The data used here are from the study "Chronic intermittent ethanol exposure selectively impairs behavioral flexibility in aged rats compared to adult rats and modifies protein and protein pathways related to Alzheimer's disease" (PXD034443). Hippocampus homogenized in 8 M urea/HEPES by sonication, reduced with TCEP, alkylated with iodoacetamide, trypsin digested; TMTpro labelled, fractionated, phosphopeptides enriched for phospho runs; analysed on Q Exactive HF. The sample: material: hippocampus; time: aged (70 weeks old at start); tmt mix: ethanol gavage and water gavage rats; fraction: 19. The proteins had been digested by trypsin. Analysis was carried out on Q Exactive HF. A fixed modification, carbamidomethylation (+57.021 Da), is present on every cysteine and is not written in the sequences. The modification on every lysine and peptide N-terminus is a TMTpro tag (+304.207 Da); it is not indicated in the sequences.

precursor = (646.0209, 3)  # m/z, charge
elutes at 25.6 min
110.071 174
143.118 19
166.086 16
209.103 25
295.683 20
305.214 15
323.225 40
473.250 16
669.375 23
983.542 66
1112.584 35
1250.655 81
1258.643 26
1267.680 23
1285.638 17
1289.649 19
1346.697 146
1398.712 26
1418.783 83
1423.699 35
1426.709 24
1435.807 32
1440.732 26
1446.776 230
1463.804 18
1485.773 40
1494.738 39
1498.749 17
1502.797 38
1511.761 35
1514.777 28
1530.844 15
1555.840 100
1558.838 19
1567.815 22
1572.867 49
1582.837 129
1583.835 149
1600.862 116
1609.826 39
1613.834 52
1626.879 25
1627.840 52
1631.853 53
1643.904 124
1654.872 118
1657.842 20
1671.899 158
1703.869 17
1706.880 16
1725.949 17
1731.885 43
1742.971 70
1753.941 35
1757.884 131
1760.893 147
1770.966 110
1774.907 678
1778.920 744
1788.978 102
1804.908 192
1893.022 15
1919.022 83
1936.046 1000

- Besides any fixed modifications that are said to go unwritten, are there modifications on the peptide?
  No modifications to list.

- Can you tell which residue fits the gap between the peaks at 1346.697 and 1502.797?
  Taking the difference yields 156.100, in agreement with arginine (R), residue mass 156.101.

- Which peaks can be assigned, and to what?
  - 1936.046: parent
- 1446.776: b10-17
- 110.071: immonium H
- 1671.899: b12
- 1583.835: b11-17
- 1346.697: y12
- 1643.904: a12
- 1654.872: b12-17
- 1600.862: b11
- 1770.966: b13
- 1250.655: b8-17
- 1742.971: a13
- 983.542: y9
- 1572.867: a11
- 1485.773: y13-17
- 1502.797: y13
- 1112.584: y10
- 1753.941: b13-17
- 1435.807: a10
- 1267.680: b8
- 669.375: y6
- 295.683: b2^2
- 1463.804: b10
- 166.086: y1
- 473.250: y4
- 305.214: tag ion

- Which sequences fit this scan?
  ERPHEGTRPVHAVF
Assignment confidence: 99%

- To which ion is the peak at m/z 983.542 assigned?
  m/z 983.542 is identified as y9, representing the last 9 residues (GTRPVHAVF), charge 1+.

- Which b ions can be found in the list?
  b2, b8, b10, b11, b12 and b13.

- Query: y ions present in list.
  y1, y4, y6, y9, y10, y12 and y13.

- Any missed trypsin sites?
  The peptide contains none.